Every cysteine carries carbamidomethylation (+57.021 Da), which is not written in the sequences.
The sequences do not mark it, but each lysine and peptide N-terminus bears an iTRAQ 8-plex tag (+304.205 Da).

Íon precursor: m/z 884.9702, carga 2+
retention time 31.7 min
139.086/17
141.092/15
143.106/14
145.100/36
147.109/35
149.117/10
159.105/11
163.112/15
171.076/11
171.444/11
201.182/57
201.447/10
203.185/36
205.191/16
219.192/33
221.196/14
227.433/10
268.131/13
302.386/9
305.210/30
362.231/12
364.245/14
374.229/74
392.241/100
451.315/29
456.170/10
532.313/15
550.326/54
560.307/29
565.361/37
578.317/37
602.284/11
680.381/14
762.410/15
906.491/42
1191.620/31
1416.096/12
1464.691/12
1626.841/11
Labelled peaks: 451.315 (y1 +K) | 565.361 (y2 +N) | 680.381 (y3 +D) | 906.491 (y5 +PE) | 1191.620 (y8 +PST) | 392.241 (b1 +S) | 578.317 (b2 +W) | 762.410 (b4 +PS) | 560.307 (b2-H2O) | 364.245 (a1) | 550.326 (a2) | 456.170 (internal PEDN) | 305.210 (whole tag)
Ranked matches:
1. SWPSTPEDNK (secure)
Error: +0.3 ppm | Share of listed intensity explained: 46% | Bond coverage: 7 of 9 | From protein: PDZ and LIM domain protein 4 (PDLIM4, A0A452E8Y9) | Measured neutral mass: 1767.926 Da | Order taken from the database: P3-S4, P6-E7

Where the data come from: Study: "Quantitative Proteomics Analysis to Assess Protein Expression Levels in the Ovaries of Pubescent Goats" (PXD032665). The origin of the sample is Capra hircus. Conditions of this sample: strain: Anhui white goat; material: ovary; itraq mix: prepubertal and pubertal ovaries. Digestion protease: trypsin. The mass spectrometer was Q Exactive HF.